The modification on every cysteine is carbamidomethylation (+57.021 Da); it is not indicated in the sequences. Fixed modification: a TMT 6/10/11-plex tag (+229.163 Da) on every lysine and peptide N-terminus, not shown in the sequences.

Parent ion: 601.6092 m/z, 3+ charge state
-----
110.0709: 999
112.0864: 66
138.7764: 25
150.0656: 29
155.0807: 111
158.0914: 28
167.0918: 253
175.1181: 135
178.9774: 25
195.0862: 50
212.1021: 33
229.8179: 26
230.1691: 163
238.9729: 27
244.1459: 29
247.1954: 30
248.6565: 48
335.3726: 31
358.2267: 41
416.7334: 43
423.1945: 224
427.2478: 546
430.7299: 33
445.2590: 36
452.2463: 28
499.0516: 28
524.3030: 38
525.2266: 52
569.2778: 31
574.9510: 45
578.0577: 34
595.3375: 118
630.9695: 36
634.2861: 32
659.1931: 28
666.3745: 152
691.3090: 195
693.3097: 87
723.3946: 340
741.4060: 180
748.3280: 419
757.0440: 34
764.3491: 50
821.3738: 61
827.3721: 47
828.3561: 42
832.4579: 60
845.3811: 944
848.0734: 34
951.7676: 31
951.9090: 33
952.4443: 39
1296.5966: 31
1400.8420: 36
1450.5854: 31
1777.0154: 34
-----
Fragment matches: 175.1181 y1 | 634.2861 y8 | 691.3090 y9 | 748.3280 y10 | 845.3811 y11 | 423.1945 y11^2+ | 358.2267 b2 | 525.2266 b3 | 693.3097 b5 | 764.3491 b6 | 821.3738 b7 | 158.0914 y1-NH3 | 827.3721 y11-H2O | 828.3561 y11-NH3 | 427.2478 b3-H3PO4 | 524.3030 b4-H3PO4 | 595.3375 b5-H3PO4 | 666.3745 b6-H3PO4 | 723.3946 b7-H3PO4 | 430.7299 b8-H3PO4^2+ | 155.0807 internal PG | 167.0918 internal GH-CO | 195.0862 internal GH | 212.1021 internal PGG | 110.0709 immonium H | 112.0864 immonium R-NH3 | 230.1691 tag ion
Suggested sequence: AGS(ph)PAAGHPGGGGGSGSGR
Match confidence: 99%
Modified residues: phosphorylation on S3 | Molecular formula: C66[13C]4H113N25[15N]O28P | Matched intensity: 82% | Backbone bonds with an ion: 10 of 18 | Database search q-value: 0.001 | From protein: Tubulin tyrosine ligase (CHLRE_02g146650v5, A0A2K3E3N5) | Location: 786-804

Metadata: Source species: Chlamydomonas reinhardtii. Sample details: method: TMT 6-plex, Q Exactive Plus. Proteins were proteolysed with trypsin. Fragmentation: HCD.